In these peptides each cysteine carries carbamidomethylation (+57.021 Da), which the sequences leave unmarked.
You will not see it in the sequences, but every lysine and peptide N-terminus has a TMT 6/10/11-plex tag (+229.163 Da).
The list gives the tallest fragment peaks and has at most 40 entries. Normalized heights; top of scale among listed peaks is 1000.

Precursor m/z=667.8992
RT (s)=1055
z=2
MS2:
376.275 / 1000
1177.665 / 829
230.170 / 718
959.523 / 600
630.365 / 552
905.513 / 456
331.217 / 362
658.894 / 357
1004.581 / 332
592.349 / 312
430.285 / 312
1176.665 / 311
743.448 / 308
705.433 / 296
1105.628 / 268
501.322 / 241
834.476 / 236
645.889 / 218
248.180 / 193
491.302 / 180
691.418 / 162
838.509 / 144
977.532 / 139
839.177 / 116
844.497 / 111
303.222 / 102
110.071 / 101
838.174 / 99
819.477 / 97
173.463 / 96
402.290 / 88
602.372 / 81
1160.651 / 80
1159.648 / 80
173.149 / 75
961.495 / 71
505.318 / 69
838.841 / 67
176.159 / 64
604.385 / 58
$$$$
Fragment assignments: y1 (376.275), y2 (491.302), y3 (592.349), y4 (705.433), y5 (834.476), y6 (905.513), y7 (1004.581), b1 (331.217), b2 (430.285), b3 (501.322), b4 (630.365), b5 (743.448), b6 (844.497), b7 (959.523), a1 (303.222), a2 (402.290), a4 (602.372), precursor-H2O++ (658.894), whole tag (230.170)
Match: TVAEITDK (near certain, 99%)
Modified residues: only the fixed ones; Elemental formula: C53[13C]8H105N11[15N]2O19; Calculated monoisotopic mass: 1333.7859 Da; Precursor error: -1.5 ppm; Backbone bonds with an ion: 7 of 7; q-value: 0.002; From protein: ADP-ribosylation factor (CTHT_0058060, G0SCQ5); Location: 138-145; Precursor neutral mass: 1333.784 Da; Order taken from the database: none

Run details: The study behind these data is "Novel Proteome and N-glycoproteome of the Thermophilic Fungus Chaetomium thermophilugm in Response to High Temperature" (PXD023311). The sample was prepared from Thermochaetoides thermophila. Sample conditions: strain: CGMCC 3.17990; material: mycelium; medium: CCM medium; time: 3 days growth; temperature: 30, 50 and 55 °C mixed in one TMT set; fraction: 12. Digestion protease: trypsin. Setup: Q Exactive Plus, HCD.